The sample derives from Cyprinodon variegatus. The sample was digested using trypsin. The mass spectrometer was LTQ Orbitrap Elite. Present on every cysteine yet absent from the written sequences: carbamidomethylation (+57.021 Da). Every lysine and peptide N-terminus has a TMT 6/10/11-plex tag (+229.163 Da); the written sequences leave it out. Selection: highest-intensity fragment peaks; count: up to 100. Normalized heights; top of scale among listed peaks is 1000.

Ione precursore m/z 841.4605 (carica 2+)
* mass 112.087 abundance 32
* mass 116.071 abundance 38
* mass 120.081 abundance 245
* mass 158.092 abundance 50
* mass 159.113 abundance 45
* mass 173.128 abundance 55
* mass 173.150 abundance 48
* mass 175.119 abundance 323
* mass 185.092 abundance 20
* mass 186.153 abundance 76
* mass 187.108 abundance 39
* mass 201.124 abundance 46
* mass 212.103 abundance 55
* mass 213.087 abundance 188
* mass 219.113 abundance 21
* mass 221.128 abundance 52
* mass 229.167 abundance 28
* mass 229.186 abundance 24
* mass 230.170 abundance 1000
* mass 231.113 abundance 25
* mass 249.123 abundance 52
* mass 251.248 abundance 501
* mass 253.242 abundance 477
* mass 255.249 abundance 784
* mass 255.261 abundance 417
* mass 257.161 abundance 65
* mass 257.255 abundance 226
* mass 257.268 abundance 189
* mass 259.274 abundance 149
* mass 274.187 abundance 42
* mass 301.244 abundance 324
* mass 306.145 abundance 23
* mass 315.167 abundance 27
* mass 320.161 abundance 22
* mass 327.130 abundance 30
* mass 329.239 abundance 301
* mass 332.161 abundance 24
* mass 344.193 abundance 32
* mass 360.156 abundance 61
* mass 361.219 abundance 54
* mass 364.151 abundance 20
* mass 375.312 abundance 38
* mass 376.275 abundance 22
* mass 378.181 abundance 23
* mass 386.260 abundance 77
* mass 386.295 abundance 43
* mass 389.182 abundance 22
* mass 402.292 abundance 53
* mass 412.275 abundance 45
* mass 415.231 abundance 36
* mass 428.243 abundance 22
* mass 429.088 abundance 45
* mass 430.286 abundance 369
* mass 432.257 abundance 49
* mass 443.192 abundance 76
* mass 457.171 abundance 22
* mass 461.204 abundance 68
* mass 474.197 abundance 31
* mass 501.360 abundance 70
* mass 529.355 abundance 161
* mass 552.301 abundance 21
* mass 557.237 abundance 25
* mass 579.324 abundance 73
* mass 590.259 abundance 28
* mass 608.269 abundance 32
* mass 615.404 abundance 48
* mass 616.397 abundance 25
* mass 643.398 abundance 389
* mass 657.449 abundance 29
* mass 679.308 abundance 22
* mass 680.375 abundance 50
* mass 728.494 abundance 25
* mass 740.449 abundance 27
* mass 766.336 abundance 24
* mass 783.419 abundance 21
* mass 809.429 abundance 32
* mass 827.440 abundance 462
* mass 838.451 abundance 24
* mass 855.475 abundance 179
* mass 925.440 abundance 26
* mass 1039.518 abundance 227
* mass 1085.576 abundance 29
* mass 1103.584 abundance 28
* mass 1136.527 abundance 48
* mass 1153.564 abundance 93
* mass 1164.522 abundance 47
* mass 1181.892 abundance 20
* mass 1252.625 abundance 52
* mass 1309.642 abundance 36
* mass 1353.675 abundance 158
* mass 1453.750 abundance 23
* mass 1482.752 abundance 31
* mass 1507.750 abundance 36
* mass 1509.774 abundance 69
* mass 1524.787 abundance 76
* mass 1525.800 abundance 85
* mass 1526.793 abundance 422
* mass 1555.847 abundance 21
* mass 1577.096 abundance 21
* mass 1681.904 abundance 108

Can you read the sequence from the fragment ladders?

Since the precursor at m/z 841.4605 has charge 2+, its neutral mass is 1680.906 Da.

y series read C-terminus first; origin at water plus a proton (19.018):
y1 175.119: +156.101 = R
y2 274.187: +99.068 = V
y3 361.219: +87.032 = S
y4 432.257: +71.038 = A
y5 579.324: +147.067 = F
y6 680.375: +101.051 = T
y7 827.440: +147.065 = F
y9 1039.518: +212.078 = perhaps D + P (order unknown)
y10 1153.564: +114.046 = N
y11 1252.625: +99.061 = V
y12 1353.675: +101.050 = T
What is left from the last y ion to MH+: 328.24 = V with the terminal +229.16

b ions: N-terminus first, starting mass one proton (1.007):
b1 329.239: +328.232 = V with the terminal +229.16
b2 430.286: +101.047 = T
b3 529.355: +99.069 = V
b4 643.398: +114.043 = N
b5 740.449: +97.051 = P
b6 855.475: +115.026 = D
b8 1103.584: +248.109 = perhaps F + T (order unknown)

The peptide comes out as VTVNPDFTFASVR, calculated mass 1680.904 Da.

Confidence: 99%
Fragment annotation: immonium R-NH3 = 112.087, immonium F = 120.081, y1-NH3 = 158.092, y1 = 175.119, cleaved tag = 230.170, y2-NH3 = 257.161, y2 = 274.187, a1 = 301.244, internal FAS = 306.145, internal TVN = 315.167, internal TFA = 320.161, internal NPD = 327.130, b1 = 329.239, y3-NH3 = 344.193, internal PDF = 360.156, y3 = 361.219, internal DFT = 364.151, a2 = 402.292, b2-H2O = 412.275, y4-NH3 = 415.231, b2 = 430.286, y4 = 432.257, internal PDFT = 461.204, internal NPDF = 474.197, a3 = 501.360, b3 = 529.355, y5 = 579.324, internal PDFTF = 608.269, a4 = 615.404, b4 = 643.398, internal PDFTFA = 679.308, y6 = 680.375, b5 = 740.449, y7-H2O = 809.429, y7 = 827.440, b6-NH3 = 838.451, b6 = 855.475, y8-NH3 = 925.440, y9 = 1039.518, b8-H2O = 1085.576, b8 = 1103.584, y10-NH3 = 1136.527, y10 = 1153.564, y11 = 1252.625, y12 = 1353.675, p = 1681.904